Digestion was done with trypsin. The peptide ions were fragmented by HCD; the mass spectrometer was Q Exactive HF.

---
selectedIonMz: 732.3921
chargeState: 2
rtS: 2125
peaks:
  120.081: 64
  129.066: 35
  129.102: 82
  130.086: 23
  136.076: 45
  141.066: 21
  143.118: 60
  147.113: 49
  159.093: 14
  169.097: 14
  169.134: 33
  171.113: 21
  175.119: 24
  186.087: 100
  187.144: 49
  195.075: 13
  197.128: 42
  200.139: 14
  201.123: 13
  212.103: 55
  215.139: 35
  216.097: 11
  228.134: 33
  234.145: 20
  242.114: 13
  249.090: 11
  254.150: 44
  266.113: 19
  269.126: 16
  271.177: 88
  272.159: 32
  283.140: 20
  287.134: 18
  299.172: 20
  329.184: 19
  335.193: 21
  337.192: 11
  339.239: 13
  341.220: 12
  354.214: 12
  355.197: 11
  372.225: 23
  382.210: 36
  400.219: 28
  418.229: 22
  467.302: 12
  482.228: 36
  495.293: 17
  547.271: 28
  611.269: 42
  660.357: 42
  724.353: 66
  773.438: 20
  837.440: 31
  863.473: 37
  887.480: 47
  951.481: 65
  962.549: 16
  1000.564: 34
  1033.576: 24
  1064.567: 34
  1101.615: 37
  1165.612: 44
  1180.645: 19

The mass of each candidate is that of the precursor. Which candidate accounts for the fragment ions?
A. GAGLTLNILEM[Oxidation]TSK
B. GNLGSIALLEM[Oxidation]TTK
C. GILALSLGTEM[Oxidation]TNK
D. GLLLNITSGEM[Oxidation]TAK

Pick A, GAGLTLNILEM[Oxidation]TSK. How many b and y ions does each candidate match? 14 for A, 1 for B, 2 for C and 2 for D.

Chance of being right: 99%
Ions assigned:
b2	129.066
y1-H2O	129.102
y1-NH3	130.086
y1	147.113
b3	186.087
y2	234.145
int GLT-H2O	254.150
a4	271.177
int GLT	272.159
b4	299.172
int TLN	329.184
y3	335.193
int LNI	341.220
a5	372.225
b5-H2O	382.210
b5	400.219
y4-CH4SO	418.229
y4	482.228
b6-H2O	495.293
y5-CH4SO	547.271
y5	611.269
y6-CH4SO	660.357
y6	724.353
y7-CH4SO	773.438
y7	837.440
y8-CH4SO	887.480
y8	951.481
y9-CH4SO	1000.564
y9	1064.567
y10-CH4SO	1101.615
y10	1165.612